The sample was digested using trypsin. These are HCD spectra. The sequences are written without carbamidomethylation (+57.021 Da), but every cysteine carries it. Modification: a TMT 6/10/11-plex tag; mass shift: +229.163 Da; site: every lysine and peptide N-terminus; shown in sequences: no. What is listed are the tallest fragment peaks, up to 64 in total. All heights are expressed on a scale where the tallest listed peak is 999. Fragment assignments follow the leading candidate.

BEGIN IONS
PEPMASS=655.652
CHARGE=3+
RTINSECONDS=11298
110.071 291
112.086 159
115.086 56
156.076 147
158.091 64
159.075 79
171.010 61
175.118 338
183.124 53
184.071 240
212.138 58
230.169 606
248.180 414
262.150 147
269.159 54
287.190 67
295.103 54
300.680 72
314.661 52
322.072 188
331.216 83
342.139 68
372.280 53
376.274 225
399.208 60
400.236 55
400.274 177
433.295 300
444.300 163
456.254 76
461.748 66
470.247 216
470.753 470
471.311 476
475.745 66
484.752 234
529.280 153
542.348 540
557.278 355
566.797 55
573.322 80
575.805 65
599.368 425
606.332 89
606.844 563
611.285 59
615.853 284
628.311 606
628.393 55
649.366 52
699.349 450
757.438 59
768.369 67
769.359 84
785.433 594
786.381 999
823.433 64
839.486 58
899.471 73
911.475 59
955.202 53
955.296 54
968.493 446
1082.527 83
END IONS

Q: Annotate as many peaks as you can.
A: H immonium at 110.07; R-NH3 immonium at 112.09; y1-NH3 at 158.09; int. SA at 159.08; y1 at 175.12; tag ion at 230.17; y2 at 262.15; b1 at 287.19; y6++ at 314.66; a2 at 372.28; y3 at 399.21; b2 at 400.27; y4 at 470.25; b3 at 471.31; b4 at 542.35; y5 at 557.28; b5 at 599.37; y6-NH3 at 611.29; y6 at 628.31; y7 at 699.35; a7 at 757.44; y8-H2O at 768.37; y8-NH3 at 769.36; b7 at 785.43; y8 at 786.38; y9 at 899.47; b9-H3PO4 at 911.48; b10-H3PO4 at 968.49; y12-H3PO4 at 1082.53

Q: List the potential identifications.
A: {"GLAAGGEGS(ph)GLSAASAHSR": "99%"}

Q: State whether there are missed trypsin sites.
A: Zero missed sites.